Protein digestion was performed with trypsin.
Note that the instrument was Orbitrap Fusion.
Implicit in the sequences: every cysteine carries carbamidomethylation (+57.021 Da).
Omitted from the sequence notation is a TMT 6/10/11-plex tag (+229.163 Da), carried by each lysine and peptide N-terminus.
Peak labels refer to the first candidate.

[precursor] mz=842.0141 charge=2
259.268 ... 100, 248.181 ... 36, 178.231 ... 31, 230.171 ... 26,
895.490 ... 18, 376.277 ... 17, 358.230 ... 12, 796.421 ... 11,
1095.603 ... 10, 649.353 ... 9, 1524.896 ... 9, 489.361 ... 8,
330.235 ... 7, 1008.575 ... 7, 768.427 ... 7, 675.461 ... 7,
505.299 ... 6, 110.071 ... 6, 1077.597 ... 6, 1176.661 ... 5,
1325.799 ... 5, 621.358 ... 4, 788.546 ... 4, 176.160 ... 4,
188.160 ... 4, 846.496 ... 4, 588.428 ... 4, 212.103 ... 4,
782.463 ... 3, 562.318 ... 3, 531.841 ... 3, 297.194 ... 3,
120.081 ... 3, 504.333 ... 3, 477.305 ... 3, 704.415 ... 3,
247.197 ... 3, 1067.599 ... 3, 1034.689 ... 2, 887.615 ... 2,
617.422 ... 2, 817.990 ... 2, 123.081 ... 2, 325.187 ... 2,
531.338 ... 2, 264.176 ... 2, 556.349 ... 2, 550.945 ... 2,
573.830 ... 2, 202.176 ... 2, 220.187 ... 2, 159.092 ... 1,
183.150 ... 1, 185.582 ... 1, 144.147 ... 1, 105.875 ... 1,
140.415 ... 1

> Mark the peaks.
y1 +K: 376.277
y2 +L: 489.361
y3 +V: 588.428
y4 +S: 675.461
y5 +L: 788.546
y6 +V: 887.615
y7 +F: 1034.689
y10 +FGS: 1325.799
b1 +Q: 358.230
b2 +F: 505.299
b3 +G: 562.318
b4 +S: 649.353
b5 +F: 796.421
b6 +V: 895.490
b7 +L: 1008.575
b8 +S: 1095.603
b8-H2O: 1077.597
b9-H2O: 1176.661
a1: 330.235
a2: 477.305
a4: 621.358
a5: 768.427
immonium F: 120.081
intact tag: 230.171

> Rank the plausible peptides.
  QFGSFVLSVLK (confident, 99%)

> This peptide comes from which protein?
Uncharacterized protein YvbI (yvbI, O32246), residues 45 to 55.

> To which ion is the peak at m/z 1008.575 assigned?
m/z 1008.575 is labelled b7, which refers to the first 7 residues (QFGSFVL), charge 1+.

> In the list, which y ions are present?
y1, y2, y3, y4, y5, y6, y7 and y10.

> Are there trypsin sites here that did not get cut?
None.